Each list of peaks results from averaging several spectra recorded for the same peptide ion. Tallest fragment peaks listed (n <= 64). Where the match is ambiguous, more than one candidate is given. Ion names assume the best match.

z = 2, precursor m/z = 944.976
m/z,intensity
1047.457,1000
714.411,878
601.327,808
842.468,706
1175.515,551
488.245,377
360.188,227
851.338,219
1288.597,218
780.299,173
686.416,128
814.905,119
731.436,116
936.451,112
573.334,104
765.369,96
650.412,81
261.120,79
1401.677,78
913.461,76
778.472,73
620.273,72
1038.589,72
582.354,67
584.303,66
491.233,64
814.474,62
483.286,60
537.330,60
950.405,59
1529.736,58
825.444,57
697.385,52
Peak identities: b2 = 261.120; b3 = 360.188; int. QLIQ = 483.286; b4 = 488.245; y4 = 491.233; b5-64 = 537.330; a5 = 573.334; b5-17 = 584.303; b5 = 601.327; y5 = 620.273; b6-64 = 650.412; a6 = 686.416; b6-17 = 697.385; b6 = 714.411; y13^2 = 765.369; b7-64 = 778.472; y6 = 780.299; a7 = 814.474; y14^2 = 814.905; b7-17 = 825.444; b7 = 842.468; y7 = 851.338; precursor-17^2 = 936.451; y8 = 950.405; b9 = 1038.589; y9 = 1047.457; y10 = 1175.515; y11 = 1288.597; y12 = 1401.677; y13 = 1529.736
Best match: M(ox)IVQLIQPVAC(cam)EQGMR [secure]
Modified residues: oxidation on M1 and carbamidomethylation on C11 | Chemical formula: C79H137N23O24S3 | Monoisotopic mass: 1887.9369 Da | Explained intensity: 96% | Order not shown by the fragments: M1-I2, Q13-R16

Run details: The sample was sourced from Zea mays. Method used for fragmentation: CID.